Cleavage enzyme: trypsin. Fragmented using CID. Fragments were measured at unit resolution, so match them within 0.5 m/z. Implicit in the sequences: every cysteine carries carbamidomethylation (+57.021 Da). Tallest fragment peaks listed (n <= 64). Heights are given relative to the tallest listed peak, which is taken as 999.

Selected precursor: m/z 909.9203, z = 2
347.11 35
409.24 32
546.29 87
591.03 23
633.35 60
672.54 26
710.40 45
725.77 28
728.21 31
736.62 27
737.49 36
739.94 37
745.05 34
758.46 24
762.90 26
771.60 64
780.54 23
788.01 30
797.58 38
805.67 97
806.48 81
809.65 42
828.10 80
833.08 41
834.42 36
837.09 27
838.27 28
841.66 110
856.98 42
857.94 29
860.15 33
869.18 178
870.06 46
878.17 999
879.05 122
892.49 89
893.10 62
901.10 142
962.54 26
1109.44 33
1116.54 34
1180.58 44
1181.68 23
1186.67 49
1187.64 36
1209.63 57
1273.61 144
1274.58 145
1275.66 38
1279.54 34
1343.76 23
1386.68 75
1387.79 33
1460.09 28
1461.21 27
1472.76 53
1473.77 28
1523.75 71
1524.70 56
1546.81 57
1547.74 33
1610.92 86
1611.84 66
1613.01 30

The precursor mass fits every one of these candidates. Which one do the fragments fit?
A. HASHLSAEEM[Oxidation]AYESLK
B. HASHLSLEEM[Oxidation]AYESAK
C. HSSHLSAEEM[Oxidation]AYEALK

A, which is HASHLSAEEM[Oxidation]AYESLK.

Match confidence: almost certain
Peak identities: b5 = 546.29, b6 = 633.35, y6 = 710.40, y14 2+ = 805.67, b15-H2O 2+ = 828.10, y15 2+ = 841.66, prec-H2O 2+ = 901.10, b9 = 962.54, b10 = 1109.44, b11 = 1180.58, b11 M+1 = 1181.68, y10 = 1186.67, y10 M+1 = 1187.64, y11 = 1273.61, y11 M+1 = 1274.58, b12 = 1343.76, y12 = 1386.68, y12 M+1 = 1387.79, b13 = 1472.76, b13 M+1 = 1473.77, y13 = 1523.75, y13 M+1 = 1524.70, y14 = 1610.92, y14 M+1 = 1611.84